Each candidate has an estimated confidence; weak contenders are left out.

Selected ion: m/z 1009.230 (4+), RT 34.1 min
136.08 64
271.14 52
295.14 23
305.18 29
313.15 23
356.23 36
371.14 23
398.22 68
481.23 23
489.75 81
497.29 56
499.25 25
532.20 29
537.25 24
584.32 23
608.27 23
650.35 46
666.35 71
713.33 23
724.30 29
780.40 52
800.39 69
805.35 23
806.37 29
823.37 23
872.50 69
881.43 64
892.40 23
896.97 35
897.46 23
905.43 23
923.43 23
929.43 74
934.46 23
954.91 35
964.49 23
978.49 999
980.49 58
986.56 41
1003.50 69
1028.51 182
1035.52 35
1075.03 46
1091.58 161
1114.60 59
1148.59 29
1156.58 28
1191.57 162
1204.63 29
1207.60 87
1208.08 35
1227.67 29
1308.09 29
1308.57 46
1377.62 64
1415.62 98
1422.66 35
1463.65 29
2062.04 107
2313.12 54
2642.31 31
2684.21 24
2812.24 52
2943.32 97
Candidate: FIHVSTDEVYGETDEDAVVGNHEASQLLPTNPYSATK (99%)
PTMs: none
Cleavages seen: 18 of 36
Neutral mass: 4032.891 Da
Order taken from the database: F1-H3, T6-D7, G11-E12, T13-E15, D16-A17, G20-A24, S25-Q26, P32-K37
Fragment ions:
ion	m/z
y9	978.49
b9	1028.51
b10	1191.57
y10	1091.58
b26++	1415.62
b27	2943.32
y9++	489.75
b8	929.43
y6	666.35
b7	800.39
b3	398.22
b12	1377.62
imm Y	136.08
y8	881.43
b4	497.29
y7	780.40
b26-H2O	2812.24
b17++	954.91
b27-NH3++	1463.65
b24++	1308.09
y22++	1156.58
b25-H2O	2684.21
int PTN	313.15
y18++	964.49
int PTN-H2O	295.14
y9-NH3++	481.23
b5	584.32

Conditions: Biological source: Actinidia chinensis. Protein digestion was performed with trypsin. What were the spectra measured on? TripleTOF 6600.